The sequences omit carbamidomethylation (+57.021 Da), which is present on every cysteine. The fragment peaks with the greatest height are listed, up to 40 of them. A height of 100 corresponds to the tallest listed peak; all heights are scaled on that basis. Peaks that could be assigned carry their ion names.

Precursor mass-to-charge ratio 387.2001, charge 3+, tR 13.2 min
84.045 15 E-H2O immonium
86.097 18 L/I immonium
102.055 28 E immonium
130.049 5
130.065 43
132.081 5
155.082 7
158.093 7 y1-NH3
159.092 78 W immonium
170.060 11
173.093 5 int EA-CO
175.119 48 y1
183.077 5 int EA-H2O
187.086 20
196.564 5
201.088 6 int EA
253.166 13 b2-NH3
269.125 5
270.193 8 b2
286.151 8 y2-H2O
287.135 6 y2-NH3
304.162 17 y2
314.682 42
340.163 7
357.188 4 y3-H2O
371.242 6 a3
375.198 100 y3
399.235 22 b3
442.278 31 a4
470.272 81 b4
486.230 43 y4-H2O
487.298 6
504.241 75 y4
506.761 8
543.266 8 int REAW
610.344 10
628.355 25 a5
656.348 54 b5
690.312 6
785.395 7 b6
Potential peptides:
* IREAWEAER: 0.99
Molecular formula: C50H78N16O16; Explained intensity: 80%; Bond coverage: 7 of 8; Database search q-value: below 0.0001; Protein match: Uncharacterized protein (SMACR_05390, A0A8S8ZME5); Taxon: Sordaria macrospora; Observed mass: 1158.578 Da

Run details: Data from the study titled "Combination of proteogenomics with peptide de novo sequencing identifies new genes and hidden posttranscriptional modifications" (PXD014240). This sample is of Sordaria macrospora origin. The digesting enzyme was trypsin.